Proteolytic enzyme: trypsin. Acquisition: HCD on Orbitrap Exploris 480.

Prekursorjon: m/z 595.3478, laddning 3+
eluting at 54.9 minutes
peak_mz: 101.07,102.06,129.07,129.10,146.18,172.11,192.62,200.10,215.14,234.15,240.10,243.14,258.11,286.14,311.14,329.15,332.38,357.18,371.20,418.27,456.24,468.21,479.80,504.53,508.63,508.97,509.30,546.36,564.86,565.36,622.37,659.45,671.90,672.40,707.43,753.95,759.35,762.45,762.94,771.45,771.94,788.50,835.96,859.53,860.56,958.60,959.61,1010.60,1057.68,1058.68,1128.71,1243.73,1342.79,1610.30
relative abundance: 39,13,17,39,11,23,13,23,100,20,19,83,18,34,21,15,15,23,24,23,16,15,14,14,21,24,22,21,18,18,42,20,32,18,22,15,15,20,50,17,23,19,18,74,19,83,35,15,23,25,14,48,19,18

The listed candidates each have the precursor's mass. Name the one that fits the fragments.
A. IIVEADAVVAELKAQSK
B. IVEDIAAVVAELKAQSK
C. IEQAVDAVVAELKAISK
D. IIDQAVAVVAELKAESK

Choose C, IEQAVDAVVAELKAISK. b and y ion matches: 2 for A, 2 for B, 20 for C and 4 for D.

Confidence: 0.99
Fragment ions: 215.14 is a2, 958.60 is y9, 243.14 is b2, 859.53 is y8, 762.94 is y15-NH3++, 1243.73 is y12, 622.37 is y12++, 129.10 is y1-H2O, 101.07 is immonium Q, 286.14 is internal-AVD, 671.90 is y13++, 1058.68 is y10 iso1, 371.20 is b3, 357.18 is internal-AVDA, 172.11 is internal-QA-CO, 200.10 is internal-QA, 418.27 is y4, 1057.68 is y10, 707.43 is y14++, 311.14 is internal-EQA-H2O, 546.36 is y5, 234.15 is y2, 762.45 is y15-H2O++, 659.45 is y6, 1342.79 is y13, 240.10 is internal-EQ-H2O, 788.50 is y7, 258.11 is internal-EQ, 835.96 is y16++, 565.36 is y11++ iso1, 564.86 is y11++, 771.45 is y15++, 329.15 is internal-EQA, 1128.71 is y11, 479.80 is y9++, 102.06 is immonium E